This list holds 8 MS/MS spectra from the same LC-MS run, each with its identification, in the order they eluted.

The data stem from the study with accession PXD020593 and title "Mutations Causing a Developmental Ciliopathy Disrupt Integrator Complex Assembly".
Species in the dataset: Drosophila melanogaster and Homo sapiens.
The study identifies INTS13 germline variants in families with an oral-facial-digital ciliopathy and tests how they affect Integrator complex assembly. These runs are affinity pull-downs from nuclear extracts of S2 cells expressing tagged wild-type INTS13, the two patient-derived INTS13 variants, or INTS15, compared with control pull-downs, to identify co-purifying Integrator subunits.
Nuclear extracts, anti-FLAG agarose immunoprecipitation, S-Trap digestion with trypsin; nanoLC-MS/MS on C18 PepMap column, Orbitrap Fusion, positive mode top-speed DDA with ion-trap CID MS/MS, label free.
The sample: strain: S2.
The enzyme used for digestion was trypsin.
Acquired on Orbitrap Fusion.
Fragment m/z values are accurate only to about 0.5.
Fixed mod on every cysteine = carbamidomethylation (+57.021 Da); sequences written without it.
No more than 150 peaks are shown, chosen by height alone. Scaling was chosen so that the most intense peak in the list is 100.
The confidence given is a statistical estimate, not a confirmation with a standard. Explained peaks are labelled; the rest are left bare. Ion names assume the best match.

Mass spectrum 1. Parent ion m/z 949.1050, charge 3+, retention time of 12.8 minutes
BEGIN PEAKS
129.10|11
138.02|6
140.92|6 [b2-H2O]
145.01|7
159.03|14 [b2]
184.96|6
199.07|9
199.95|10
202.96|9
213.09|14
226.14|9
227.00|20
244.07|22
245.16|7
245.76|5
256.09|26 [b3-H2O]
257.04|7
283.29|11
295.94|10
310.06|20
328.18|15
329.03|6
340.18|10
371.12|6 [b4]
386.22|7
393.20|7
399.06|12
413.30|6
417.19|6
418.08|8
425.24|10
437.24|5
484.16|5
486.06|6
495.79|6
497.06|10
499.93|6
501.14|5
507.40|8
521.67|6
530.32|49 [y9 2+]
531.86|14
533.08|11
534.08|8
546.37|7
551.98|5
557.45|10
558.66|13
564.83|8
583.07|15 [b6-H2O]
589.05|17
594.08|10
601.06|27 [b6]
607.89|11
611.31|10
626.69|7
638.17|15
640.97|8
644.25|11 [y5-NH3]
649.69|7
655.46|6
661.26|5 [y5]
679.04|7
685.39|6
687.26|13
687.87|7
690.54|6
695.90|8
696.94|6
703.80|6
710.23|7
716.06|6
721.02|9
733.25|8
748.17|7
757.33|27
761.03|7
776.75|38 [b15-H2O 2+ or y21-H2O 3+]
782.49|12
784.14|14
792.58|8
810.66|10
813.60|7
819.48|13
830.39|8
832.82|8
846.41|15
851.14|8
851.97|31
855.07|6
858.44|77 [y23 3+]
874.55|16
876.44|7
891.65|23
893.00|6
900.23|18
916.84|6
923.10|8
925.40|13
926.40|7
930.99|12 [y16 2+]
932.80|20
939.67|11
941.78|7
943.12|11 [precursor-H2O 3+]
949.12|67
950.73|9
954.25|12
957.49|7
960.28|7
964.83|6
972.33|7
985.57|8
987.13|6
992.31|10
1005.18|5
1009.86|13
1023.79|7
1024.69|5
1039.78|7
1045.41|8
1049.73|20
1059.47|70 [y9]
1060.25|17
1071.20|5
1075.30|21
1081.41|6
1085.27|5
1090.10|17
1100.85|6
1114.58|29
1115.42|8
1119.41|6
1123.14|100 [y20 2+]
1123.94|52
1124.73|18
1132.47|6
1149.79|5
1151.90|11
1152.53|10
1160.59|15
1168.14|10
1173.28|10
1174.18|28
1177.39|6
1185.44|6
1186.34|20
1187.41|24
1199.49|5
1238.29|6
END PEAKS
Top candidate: ASDPETPTSVARDENTDPATEKQEEK (90%)
Elemental formula: C115H185N33O51
Calculated monoisotopic mass: 2844.2897 Da
Error: +1.2 ppm
Cleavages seen: 7 of 25
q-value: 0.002

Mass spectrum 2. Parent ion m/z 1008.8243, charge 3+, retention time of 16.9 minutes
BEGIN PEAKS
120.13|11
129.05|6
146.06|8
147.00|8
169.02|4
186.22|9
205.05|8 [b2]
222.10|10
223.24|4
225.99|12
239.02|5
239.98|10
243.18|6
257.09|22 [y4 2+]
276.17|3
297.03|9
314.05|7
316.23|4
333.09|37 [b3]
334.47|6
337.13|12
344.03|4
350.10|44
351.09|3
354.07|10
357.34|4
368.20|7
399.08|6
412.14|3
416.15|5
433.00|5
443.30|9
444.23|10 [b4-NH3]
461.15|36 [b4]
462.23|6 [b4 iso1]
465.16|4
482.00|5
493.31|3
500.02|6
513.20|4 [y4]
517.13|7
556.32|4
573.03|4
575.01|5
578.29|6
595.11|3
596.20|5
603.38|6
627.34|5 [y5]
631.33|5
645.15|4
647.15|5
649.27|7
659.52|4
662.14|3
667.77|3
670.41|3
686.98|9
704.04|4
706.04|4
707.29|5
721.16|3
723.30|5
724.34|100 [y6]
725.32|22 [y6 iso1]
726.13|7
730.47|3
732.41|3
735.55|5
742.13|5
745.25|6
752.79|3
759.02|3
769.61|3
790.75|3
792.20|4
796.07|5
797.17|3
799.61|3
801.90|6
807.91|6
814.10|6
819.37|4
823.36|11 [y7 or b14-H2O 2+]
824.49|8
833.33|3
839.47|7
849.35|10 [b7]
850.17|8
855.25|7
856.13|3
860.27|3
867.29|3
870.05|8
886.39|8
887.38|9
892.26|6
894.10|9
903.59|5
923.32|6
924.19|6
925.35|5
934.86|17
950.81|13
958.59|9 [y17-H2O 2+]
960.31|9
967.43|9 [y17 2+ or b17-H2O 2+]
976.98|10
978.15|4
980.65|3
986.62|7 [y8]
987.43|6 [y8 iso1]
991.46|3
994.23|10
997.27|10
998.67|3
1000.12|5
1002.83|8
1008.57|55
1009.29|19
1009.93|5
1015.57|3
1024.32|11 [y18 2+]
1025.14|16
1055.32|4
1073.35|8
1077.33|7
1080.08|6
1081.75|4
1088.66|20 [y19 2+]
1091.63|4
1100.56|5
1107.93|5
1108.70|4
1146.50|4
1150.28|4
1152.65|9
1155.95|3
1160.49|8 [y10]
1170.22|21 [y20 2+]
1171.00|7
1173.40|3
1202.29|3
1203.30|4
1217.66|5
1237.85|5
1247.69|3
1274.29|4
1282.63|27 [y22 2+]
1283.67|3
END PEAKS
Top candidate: FGQQPQYQNQQSTQNSSSYVPNRPIK (99%)
Elemental formula: C130H198N40O44
Calculated monoisotopic mass: 3023.4486 Da
Error: +0.8 ppm
Cleavages seen: 11 of 25
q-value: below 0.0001

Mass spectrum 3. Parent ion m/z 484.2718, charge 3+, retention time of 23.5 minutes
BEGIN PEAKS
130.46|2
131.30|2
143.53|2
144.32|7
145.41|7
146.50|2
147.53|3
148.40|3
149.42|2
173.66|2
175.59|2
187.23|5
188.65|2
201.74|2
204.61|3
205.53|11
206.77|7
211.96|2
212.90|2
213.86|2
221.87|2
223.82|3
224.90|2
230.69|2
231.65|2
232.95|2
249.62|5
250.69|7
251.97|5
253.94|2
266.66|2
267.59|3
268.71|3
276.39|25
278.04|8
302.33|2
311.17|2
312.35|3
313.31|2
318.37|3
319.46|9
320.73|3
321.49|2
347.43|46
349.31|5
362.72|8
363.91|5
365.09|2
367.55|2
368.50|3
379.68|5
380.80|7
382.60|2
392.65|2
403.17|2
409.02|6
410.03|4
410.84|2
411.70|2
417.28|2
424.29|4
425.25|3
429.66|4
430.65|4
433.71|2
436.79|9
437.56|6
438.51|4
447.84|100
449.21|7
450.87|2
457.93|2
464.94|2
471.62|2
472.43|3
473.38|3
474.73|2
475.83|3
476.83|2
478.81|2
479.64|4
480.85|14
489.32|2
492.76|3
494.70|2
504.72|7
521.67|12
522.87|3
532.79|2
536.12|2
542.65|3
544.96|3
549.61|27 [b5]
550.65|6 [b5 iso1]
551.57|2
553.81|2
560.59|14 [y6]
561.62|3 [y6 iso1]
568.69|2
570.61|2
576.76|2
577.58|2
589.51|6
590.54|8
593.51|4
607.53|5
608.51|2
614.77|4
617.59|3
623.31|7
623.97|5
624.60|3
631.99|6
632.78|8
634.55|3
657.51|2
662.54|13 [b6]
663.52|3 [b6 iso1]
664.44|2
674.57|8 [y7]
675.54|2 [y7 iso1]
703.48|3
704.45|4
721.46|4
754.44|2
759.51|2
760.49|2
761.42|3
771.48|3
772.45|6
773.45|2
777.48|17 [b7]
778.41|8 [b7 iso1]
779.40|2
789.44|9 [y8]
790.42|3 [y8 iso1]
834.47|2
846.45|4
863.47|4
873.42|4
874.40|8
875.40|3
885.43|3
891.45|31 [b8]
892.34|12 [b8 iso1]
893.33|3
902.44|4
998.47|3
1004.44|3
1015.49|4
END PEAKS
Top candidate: GIQHLLDNLTAAGK (99%)
Elemental formula: C63H107N19O20
Calculated monoisotopic mass: 1449.7940 Da
Error: -0.3 ppm
Cleavages seen: 4 of 13
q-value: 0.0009

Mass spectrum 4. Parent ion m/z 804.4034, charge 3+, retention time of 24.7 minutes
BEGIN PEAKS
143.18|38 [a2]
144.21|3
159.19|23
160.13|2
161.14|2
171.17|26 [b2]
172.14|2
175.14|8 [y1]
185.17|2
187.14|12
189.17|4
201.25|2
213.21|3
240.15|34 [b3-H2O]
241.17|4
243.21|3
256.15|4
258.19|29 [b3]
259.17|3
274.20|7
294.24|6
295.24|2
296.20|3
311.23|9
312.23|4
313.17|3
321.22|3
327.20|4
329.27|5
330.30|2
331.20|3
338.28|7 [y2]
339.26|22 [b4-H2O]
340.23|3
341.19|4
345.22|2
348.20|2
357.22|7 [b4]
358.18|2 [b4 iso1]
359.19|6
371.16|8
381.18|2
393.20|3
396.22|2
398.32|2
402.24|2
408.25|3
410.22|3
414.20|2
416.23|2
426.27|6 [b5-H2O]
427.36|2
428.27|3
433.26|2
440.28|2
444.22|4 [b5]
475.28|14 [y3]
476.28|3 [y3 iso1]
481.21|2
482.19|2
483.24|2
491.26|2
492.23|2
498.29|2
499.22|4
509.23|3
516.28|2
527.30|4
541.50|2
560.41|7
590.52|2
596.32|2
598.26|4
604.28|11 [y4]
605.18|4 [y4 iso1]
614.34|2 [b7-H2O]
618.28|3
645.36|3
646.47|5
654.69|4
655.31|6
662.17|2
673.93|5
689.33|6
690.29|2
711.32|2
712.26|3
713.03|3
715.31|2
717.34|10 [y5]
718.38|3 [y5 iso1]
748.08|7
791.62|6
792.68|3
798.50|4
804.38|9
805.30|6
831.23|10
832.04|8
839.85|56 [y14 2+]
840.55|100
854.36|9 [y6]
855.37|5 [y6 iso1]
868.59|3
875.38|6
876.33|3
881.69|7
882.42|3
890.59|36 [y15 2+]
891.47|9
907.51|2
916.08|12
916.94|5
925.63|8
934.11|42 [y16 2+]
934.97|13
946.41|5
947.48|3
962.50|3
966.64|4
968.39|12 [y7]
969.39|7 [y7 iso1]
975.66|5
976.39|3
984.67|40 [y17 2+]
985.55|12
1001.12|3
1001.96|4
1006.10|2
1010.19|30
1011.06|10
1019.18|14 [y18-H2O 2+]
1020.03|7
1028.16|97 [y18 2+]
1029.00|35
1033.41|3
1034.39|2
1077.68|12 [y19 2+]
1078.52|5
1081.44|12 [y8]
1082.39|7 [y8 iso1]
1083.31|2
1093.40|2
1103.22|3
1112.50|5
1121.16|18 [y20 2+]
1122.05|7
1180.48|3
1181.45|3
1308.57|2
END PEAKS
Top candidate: GISVSTSTPSADQVLNHLEHYR (99%)
Elemental formula: C103H163N31O36
Calculated monoisotopic mass: 2410.1877 Da
Error: +0.3 ppm
Cleavages seen: 15 of 21
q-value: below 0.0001

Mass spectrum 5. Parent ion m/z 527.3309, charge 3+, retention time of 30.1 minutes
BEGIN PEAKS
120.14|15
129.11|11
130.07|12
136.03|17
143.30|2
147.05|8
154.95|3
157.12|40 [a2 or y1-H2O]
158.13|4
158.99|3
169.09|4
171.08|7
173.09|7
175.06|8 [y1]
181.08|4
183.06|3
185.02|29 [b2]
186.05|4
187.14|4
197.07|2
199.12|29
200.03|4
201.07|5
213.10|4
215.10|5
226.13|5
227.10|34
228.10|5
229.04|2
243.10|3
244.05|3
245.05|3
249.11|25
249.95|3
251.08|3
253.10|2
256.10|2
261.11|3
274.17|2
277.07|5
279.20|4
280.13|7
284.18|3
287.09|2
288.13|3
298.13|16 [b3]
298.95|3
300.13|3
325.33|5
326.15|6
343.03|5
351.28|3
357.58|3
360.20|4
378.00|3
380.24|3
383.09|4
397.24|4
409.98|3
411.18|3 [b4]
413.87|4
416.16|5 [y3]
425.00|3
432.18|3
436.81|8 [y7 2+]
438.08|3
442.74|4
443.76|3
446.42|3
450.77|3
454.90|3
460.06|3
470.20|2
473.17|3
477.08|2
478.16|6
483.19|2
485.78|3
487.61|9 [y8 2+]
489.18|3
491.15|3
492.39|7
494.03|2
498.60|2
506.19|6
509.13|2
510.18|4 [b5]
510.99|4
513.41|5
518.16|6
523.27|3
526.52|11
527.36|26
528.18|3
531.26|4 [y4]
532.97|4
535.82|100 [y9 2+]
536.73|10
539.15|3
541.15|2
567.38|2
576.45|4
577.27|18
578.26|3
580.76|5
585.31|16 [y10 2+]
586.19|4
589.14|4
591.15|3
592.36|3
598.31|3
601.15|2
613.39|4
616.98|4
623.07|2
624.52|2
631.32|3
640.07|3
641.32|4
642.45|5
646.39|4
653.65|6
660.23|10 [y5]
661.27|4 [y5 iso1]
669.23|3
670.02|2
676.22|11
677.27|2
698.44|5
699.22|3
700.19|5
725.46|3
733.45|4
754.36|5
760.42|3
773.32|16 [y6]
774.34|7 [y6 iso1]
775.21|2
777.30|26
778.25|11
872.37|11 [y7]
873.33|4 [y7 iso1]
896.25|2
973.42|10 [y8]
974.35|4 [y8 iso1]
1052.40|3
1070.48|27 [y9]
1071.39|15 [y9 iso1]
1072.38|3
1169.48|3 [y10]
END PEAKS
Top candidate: AIILVPTVLEDLKR (99%)
Elemental formula: C73H130N18O20
Calculated monoisotopic mass: 1578.9709 Da
Error: -0.0 ppm
Cleavages seen: 11 of 13
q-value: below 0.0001

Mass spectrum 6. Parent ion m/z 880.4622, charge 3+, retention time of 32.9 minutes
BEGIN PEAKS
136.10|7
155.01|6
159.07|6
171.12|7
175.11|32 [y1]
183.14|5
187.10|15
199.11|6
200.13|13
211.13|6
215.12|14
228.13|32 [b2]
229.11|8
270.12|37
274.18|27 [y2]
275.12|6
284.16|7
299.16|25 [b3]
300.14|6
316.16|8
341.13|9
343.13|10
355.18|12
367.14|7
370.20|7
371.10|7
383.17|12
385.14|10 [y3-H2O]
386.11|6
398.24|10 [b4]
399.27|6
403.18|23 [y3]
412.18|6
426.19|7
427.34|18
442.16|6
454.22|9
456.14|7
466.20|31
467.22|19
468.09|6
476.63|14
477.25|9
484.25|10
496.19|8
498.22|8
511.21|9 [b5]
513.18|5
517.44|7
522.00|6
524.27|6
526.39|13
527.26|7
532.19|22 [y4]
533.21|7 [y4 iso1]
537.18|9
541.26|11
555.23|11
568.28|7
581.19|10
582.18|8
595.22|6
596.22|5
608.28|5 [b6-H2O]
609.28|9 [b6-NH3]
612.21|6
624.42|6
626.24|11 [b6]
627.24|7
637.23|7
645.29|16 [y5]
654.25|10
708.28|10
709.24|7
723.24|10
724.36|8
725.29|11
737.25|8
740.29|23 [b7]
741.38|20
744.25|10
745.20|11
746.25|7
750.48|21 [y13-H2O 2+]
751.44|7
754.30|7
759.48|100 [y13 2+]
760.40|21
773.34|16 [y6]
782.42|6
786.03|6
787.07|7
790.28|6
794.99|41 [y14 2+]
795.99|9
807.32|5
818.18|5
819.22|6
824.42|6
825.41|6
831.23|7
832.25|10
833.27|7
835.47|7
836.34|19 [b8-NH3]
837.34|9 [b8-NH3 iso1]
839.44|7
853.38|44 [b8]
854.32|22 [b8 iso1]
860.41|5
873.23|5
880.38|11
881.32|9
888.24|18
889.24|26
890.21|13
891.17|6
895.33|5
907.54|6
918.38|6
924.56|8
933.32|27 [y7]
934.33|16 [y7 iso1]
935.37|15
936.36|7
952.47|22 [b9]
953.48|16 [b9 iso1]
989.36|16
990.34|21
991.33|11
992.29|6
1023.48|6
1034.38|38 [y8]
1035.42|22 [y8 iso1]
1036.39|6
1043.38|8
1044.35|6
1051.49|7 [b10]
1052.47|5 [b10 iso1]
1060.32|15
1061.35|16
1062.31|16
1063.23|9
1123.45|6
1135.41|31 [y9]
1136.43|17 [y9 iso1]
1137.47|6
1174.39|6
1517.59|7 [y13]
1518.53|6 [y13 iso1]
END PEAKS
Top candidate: VQAVLDNLVVAPGDLTTCQLEEVR (99%)
Elemental formula: C113H191N31O39S
Calculated monoisotopic mass: 2638.3636 Da
Error: +0.4 ppm
Cleavages seen: 19 of 23
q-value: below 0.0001

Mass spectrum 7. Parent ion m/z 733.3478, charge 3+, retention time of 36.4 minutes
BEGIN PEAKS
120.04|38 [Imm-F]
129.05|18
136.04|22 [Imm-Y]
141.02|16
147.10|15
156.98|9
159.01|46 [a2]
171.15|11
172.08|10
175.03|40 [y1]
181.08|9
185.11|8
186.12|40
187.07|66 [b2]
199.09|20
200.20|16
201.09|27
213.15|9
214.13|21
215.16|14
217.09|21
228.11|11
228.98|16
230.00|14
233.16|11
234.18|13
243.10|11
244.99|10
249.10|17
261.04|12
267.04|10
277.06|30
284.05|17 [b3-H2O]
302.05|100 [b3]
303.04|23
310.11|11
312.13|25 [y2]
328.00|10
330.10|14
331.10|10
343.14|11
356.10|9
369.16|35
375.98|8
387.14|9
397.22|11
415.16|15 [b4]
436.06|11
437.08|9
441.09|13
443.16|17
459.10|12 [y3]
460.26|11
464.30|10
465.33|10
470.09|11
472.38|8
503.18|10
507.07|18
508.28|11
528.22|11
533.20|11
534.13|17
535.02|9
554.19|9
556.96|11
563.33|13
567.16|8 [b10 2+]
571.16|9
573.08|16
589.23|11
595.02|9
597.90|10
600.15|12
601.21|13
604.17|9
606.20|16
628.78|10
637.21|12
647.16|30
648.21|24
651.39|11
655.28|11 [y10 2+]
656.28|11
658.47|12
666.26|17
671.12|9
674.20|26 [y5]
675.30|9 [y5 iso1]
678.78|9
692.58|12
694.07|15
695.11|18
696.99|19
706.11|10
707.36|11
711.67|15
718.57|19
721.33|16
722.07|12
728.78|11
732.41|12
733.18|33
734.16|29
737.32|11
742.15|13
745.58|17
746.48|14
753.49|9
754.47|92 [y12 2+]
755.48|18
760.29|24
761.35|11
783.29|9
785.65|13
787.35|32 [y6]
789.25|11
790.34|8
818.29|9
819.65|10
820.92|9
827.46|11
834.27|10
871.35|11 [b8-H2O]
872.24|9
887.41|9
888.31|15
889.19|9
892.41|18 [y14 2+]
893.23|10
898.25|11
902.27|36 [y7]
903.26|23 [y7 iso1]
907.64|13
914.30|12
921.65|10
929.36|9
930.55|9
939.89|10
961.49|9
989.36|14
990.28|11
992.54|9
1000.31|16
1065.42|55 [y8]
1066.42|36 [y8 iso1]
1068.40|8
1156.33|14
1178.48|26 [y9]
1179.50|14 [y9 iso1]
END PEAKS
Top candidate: DADLFEPTMLYDLTNFHR (99%)
Elemental formula: C99H144N24O31S
Calculated monoisotopic mass: 2197.0150 Da
Error: +3.0 ppm
Cleavages seen: 13 of 17
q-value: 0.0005

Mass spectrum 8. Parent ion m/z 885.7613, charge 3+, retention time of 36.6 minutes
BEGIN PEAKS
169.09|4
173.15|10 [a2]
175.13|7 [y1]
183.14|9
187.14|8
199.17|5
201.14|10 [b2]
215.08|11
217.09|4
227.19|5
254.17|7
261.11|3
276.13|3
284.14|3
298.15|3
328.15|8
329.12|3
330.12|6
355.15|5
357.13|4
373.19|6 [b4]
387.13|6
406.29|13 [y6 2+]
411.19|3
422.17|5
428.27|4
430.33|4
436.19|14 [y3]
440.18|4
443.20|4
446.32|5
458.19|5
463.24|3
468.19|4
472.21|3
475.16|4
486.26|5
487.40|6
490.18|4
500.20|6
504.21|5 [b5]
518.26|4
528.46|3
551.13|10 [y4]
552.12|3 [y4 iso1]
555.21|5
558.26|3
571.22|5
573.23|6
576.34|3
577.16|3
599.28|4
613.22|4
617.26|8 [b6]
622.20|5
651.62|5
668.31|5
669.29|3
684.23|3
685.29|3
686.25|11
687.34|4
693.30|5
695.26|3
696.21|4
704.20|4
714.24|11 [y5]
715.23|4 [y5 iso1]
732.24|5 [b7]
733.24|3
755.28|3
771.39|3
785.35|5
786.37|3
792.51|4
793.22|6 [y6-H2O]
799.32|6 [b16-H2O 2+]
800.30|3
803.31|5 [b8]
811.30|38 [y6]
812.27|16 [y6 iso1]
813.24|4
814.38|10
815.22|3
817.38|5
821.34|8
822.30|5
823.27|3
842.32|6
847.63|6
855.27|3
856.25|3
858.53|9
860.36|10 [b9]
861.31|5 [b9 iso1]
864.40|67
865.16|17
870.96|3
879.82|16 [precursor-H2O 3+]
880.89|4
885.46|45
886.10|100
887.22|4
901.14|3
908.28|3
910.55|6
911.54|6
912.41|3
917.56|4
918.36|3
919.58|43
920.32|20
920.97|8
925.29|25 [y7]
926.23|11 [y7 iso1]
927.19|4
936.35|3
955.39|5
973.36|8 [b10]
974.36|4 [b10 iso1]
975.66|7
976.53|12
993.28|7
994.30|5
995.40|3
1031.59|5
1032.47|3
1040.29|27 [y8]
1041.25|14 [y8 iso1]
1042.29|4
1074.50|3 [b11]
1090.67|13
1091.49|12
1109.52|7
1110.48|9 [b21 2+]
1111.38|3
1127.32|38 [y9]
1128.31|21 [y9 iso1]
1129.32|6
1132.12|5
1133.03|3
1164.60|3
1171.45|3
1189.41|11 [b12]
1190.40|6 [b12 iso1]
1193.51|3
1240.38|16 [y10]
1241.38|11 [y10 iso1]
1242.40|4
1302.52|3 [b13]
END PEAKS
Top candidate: VTATMLDAGITDLIISDNPYDCTR (99%)
Elemental formula: C112H183N29O41S2
Calculated monoisotopic mass: 2654.2568 Da
Error: +2.0 ppm
Cleavages seen: 20 of 23
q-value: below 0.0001